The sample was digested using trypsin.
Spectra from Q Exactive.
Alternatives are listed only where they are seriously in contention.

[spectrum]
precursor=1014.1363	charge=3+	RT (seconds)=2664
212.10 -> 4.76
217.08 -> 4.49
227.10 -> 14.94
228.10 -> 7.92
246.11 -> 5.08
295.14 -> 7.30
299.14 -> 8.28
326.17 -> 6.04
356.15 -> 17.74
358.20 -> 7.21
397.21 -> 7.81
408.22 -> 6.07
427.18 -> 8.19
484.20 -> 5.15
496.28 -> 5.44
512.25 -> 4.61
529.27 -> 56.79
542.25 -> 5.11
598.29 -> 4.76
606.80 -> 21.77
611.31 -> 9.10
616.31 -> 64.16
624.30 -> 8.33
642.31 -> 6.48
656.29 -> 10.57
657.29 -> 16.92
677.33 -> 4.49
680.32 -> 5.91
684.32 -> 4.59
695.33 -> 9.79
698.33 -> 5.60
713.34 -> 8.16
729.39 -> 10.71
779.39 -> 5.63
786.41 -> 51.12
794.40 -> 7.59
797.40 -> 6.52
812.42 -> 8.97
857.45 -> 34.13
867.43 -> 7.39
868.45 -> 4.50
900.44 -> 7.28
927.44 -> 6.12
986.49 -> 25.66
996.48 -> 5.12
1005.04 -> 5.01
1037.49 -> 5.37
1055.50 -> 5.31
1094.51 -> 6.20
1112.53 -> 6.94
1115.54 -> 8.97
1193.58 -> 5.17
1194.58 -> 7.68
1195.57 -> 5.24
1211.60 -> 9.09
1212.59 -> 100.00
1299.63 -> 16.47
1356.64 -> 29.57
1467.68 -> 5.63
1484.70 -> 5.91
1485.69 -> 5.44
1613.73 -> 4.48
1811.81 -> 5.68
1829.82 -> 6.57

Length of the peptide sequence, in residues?
Number of residues: 31.

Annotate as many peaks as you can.
y11 at 1212.59; y5 at 616.31; y4 at 529.27; y7 at 786.41; y8 at 857.45; y13 at 1356.64; y9 at 986.49; y11^2+ at 606.80; internal-PEE at 356.15; y12 at 1299.63; internal-PE at 227.10; y6 at 729.39; b8-18 at 695.33; internal-PDLAVD at 611.31; b14 at 1211.60; y10 at 1115.54; b9 at 812.42; b7-18 at 624.30; b4-18 at 299.14; b8 at 713.34; b3-18 at 228.10; internal-APDL at 397.21; y11-18 at 1194.58; b9-18 at 794.40; b13 at 1112.53; y17 at 1829.82; b7 at 642.31; b13-18 at 1094.51; b10 at 927.44; internal-PDL at 326.17; y14 at 1484.70; b20-17 at 1811.81; y14-17 at 1467.68; internal-PDLAV at 496.28; b12-18 at 1037.49; b12 at 1055.50; y11-17 at 1195.57; b14-18 at 1193.58; b3 at 246.11; y5-18 at 598.29; y4-17 at 512.25; internal-SE at 217.08; y15 at 1613.73

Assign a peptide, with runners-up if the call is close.
TGSAPDLAVDGAGVSEEQGSPEEAGLSPQER
Probability correct: 0.99